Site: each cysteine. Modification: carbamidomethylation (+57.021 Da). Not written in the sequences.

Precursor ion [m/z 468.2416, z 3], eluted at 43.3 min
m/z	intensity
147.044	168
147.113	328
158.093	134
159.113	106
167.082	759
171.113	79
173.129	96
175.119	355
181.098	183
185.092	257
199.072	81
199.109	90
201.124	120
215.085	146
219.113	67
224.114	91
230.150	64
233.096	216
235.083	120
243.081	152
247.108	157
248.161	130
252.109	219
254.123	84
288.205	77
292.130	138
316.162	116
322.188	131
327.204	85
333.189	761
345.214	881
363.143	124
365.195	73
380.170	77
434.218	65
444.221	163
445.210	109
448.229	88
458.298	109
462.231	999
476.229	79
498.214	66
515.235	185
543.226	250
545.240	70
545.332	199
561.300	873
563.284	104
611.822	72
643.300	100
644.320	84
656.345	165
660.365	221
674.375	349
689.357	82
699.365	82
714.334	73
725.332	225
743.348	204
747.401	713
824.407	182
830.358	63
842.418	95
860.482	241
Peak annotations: 175.119: y1, 333.189: y3, 462.231: y4, 561.300: y5, 660.365: y6, 747.401: y7, 860.482: y8, 292.130: b2, 743.348: b6, 842.418: b7, 158.093: y1-NH3, 316.162: y3-NH3, 444.221: y4-H2O, 365.195: y7-H2O^2+, 725.332: b6-H2O, 824.407: b7-H2O, 173.129: int(IS-CO), 201.124: int(IS), 224.114: int(NH-CO), 252.109: int(NH), 380.170: int(QNH)
Top hit: YQNHISVVEGTR (prob. 99%)
Mods: none | Chemical formula: C60H95N19O20 | Calculated monoisotopic mass: 1401.7001 Da | Explained intensity: 47% | Bonds covered: 8 of 11 | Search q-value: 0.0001
Probable co-eluting peptide: EMESLPTK (2+), giving 147.113: y1, 248.161: y2, 345.214: y3, 458.298: y4, 545.332: y5, 674.375: y6

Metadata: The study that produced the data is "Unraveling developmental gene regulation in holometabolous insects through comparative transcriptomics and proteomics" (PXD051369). This sample is of Bombyx mori origin. Conditions of this sample: material: whole animal; time: egg, freshly laid (white); stage: egg. Protease for the digest: trypsin. Data were collected with HCD fragmentation on Orbitrap Exploris 480.